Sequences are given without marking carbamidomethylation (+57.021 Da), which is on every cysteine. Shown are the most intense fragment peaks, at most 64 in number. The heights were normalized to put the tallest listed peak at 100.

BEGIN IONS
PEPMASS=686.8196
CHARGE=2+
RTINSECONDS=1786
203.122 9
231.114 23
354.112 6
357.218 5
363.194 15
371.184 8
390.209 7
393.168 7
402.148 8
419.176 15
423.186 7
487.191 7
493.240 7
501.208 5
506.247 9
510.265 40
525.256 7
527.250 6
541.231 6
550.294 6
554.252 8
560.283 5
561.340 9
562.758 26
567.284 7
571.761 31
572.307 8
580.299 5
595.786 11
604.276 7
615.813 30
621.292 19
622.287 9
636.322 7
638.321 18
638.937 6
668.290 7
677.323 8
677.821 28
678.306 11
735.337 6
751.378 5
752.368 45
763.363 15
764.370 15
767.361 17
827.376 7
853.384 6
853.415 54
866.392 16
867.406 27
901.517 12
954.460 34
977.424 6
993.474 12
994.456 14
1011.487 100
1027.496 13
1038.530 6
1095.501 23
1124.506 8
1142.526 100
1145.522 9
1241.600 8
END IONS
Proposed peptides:
1. MVMGTTNQFSTR (confident, 99%)
Precursor mass error: -2.1 ppm
Intensity explained: 62%
Backbone bonds with an ion: 9 of 11
Protein's organism: Homo sapiens
Precursor neutral mass: 1371.625 Da
Ions assigned: y10 1142.526, y9 1011.487, y7 853.415, y6 752.368, y4 510.265, y8 954.460, y10(2+) 571.761, prec-H2O(2+) 677.821, y10-H2O(2+) 562.758, b2 231.114, y11(2+) 621.292, y5 638.321, b4 419.176, y3 363.194, y9-NH3 994.456, y9-H2O 993.474, prec-NH3(2+) 678.306, y9(2+) 506.247, a2 203.122, y11 1241.600, y10-H2O 1124.506, y4-NH3 493.240, y6-NH3 735.337

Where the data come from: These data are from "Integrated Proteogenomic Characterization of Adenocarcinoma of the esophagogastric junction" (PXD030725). The sample analysed here came from Homo sapiens. Protease: trypsin. Data were collected on autoflex.